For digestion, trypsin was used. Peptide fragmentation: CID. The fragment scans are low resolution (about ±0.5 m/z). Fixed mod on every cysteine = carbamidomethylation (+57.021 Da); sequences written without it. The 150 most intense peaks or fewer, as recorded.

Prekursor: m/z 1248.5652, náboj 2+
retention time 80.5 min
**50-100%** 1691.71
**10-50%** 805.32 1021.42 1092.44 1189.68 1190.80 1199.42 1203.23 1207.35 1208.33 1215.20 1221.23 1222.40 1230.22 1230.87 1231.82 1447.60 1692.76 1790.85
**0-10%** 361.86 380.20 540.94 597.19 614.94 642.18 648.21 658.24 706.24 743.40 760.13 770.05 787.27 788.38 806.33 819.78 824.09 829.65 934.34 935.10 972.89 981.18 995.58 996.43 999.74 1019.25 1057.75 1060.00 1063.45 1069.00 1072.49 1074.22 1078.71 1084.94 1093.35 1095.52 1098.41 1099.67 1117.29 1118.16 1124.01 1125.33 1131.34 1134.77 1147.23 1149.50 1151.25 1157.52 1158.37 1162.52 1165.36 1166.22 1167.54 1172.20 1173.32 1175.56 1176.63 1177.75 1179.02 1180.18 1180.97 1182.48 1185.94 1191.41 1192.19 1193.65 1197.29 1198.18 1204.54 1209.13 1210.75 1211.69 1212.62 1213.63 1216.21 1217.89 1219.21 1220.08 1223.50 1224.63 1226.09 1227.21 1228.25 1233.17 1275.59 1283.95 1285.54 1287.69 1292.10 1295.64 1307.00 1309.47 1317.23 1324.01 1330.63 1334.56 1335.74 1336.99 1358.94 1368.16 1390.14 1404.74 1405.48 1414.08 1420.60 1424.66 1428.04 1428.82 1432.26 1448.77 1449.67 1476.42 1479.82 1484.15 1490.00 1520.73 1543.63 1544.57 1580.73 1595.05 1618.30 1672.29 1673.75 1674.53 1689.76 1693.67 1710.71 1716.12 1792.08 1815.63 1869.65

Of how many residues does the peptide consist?
Number of residues: 21.

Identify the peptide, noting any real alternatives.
{"YYDTYVPFLLEASNDDNSDVR": "near certain, 99%"}

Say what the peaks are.
706.24 b5, 787.27 b6-H2O, 805.32 b6, 806.33 b6 isotope, 934.34 y8, 1021.42 y9, 1092.44 y10, 1093.35 y10 isotope, 1162.52 b9, 1221.23 y11, 1222.40 y11 isotope, 1275.59 b10, 1334.56 y12, 1335.74 y12 isotope, 1404.74 b11, 1447.60 y13, 1448.77 y13 isotope, 1673.75 y15-H2O, 1691.71 y15, 1692.76 y15 isotope, 1790.85 y16

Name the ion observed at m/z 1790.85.
m/z 1790.85, ion y16, the last 16 residues (VPFLLEASNDDNSDVR), charge 1+.

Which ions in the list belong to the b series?
b5, b6, b9, b10 and b11.

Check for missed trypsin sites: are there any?
No.